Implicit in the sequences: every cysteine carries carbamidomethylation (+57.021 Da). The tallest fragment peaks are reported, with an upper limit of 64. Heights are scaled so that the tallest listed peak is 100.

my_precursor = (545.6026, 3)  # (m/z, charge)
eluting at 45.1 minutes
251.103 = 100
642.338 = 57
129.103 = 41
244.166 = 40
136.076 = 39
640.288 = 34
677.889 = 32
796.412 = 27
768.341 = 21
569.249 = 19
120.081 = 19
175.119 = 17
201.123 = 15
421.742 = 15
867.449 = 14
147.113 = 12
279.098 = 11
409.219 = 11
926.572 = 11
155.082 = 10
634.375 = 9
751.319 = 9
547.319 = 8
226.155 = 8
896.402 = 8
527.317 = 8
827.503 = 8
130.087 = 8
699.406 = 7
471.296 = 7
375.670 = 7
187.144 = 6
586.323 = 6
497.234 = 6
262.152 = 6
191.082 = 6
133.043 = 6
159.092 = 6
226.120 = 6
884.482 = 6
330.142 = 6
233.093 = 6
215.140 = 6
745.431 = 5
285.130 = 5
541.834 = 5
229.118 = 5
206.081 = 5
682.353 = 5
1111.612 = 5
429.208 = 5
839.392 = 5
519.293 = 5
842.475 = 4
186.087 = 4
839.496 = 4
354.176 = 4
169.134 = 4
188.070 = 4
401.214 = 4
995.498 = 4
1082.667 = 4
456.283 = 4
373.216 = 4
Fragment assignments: 120.081 imm(F), 133.043 imm(C(cam)), 159.092 imm(W), 175.119 y1, 226.120 PGA internal, 262.152 y2, 285.130 y4^2, 354.176 PGAQ internal, 375.670 y6-H2O^2, 409.219 y3, 497.234 y9^2, 527.317 b4, 569.249 y4, 640.288 y5, 642.338 b5, 751.319 y6-NH3, 768.341 y6, 796.412 b7, 839.392 y7, 867.449 b8, 896.402 y8, 995.498 b9
Sequence: RLWADPGAQACFSR 99%
Theoretical neutral mass: 1633.7783 Da
Bond coverage: 10 of 13
Source protein: Guanine nucleotide-binding protein G(z) subunit alpha (GNAZ, P19086)
Organism: Homo sapiens
Neutral mass: 1633.786 Da
Probable second peptide in the scan: DYSGQGVVKLDVQPK (3+, m/z 544.96): 147.113 y1, 244.166 y2, 279.098 b2, 471.296 y4, 586.323 y5, 699.406 y6, 827.503 y7, 926.572 y8, 1082.667 y10

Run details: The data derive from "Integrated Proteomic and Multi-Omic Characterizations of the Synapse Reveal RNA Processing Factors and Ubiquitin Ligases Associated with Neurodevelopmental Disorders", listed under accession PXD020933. Organisms in this study: Homo sapiens and Mus musculus. The study maps the composition of the excitatory synapse by proteomics of postsynaptic density (PSD) preparations from human iPSC-derived induced neurons and third-trimester fetal human cortex. It also maps the interactors of the neurodevelopmental disorder proteins CUL3 and DDX3X by immunoprecipitation from adult mouse cortex, with IgG as control. Experimental condition: strain: hiPSC-derived induced neurons; material: induced neurons; time: 3 weeks; extract: postsynaptic density fraction. Proteins were proteolysed with trypsin. The fragmentation method was HCD, and the measurements were made on Q Exactive.